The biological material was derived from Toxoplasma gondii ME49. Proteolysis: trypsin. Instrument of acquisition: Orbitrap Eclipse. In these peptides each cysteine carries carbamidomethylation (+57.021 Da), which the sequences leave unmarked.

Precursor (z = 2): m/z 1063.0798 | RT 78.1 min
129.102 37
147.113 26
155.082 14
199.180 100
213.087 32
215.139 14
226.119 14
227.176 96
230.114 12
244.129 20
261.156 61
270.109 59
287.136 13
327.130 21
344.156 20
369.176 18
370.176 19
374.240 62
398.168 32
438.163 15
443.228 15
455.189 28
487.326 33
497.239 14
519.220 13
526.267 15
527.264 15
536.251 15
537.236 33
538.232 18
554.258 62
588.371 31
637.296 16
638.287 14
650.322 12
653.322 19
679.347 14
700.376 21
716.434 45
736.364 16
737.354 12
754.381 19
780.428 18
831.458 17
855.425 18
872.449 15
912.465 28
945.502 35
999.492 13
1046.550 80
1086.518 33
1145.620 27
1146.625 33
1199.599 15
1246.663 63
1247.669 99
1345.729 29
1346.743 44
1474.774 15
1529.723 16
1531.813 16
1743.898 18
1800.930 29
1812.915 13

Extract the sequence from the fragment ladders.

The precursor sits at m/z 1063.0798 with charge 2+, so the neutral mass is 2124.145 Da.

y series read C-terminus first; origin at water plus a proton (19.018):
y1 147.113: +128.095 = K
y2 261.156: +114.043 = N
y3 374.240: +113.084 = L/I
y4 487.326: +113.086 = L/I
y5 588.371: +101.045 = T
y? 716.434: +128.063 = a gap that may be Q, or A + G (this step gives no order)
y? 831.458: +115.024 = D
y? 945.502: +114.044 = N
y? 1046.550: +101.048 = T
y? 1145.620: +99.070 = V
y? 1246.663: +101.043 = T
y? 1345.729: +99.066 = V
Difference between MH+ and the last y ion: 779.42 = an unread stretch

From a start of one proton (1.007), the b ions read from the N-terminal end:
b2 227.176: +226.169 = a gap consistent with L/I + L/I
b? 780.428: +553.252 = an unread stretch

Sequence with mass gaps: <gap 226.169><gap 553.252>VTVTND<gap 128.063>TLLNK. Any L could be I.

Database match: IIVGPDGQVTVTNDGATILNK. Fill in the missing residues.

226.169 Da is II, whose residues add up to 226.168.
553.252 Da is VGPDGQ, whose residues add up to 553.250.
128.063 Da is GA, whose residues add up to 128.059.
Its calculated mass is 2124.143 Da, and the precursor gives 2124.145.

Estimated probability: 99%
Peak assignments:
y_1-H2O: 129.102
y_1: 147.113
internal GP: 155.082
a_2: 199.180
internal PD: 213.087
internal TI: 215.139
b_2: 227.176
internal GAT: 230.114
y_2-NH3: 244.129
y_2: 261.156
internal GPD: 270.109
internal GPDG: 327.130
internal VGPD: 369.176
y_3: 374.240
internal PDGQ: 398.168
y_4: 487.326
internal PDGQV: 497.239
y_5: 588.371
y_7: 716.434
b_8: 780.428
y_8: 831.458
y_9: 945.502
y_10: 1046.550
y_11: 1145.620
y_11 M+1: 1146.625
y_12: 1246.663
y_13: 1345.729
y_13 M+1: 1346.743